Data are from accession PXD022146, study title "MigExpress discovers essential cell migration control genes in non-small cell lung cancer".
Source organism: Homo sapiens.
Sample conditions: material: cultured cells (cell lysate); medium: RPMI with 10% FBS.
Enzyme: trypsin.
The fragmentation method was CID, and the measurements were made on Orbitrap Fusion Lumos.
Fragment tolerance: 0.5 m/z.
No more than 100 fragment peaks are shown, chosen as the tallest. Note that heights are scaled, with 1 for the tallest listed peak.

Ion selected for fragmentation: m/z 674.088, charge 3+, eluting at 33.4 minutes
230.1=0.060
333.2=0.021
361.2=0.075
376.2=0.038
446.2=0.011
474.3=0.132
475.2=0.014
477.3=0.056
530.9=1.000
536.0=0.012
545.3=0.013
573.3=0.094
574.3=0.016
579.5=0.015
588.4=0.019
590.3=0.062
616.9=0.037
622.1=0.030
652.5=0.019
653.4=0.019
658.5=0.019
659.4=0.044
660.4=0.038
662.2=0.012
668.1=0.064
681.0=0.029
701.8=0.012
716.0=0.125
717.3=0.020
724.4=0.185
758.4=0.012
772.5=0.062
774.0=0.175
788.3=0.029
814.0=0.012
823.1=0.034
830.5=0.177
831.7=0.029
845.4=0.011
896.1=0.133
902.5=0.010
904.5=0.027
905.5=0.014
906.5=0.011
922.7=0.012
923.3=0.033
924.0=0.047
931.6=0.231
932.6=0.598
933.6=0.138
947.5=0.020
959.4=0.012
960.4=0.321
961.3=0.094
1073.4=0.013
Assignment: (tmt)-MLVSGAGDIK(tmt)LTK(tmt)
Conf.: 99%
Could also be: none
PTMs: a TMT 6/10/11-plex tag on the N-terminus, a TMT 6/10/11-plex tag on K10 and a TMT 6/10/11-plex tag on K13; Formula: C82[13C]12H165N18[15N]3O24S; Theoretical neutral mass: 2019.2371 Da; Matched intensity: 64%; Measured neutral mass: 2019.242 Da
Peak annotations: y5++ 530.9, b8 960.4, y10++ 724.4, y12++ 830.5, y11++ 774.0, b2 474.3, b10++ 716.0, b8 iso1 961.3, b3 573.3, b1 361.2, precursor-H2O+++ 668.1, b11++ 772.5, y3 590.3, y2 477.3, b4 660.4, y1 376.2, y7++ 616.9, b12++ 823.1, b6 788.3, y9++ 681.0, a1 333.2, b3 iso1 574.3, b2 iso1 475.2, b7 845.4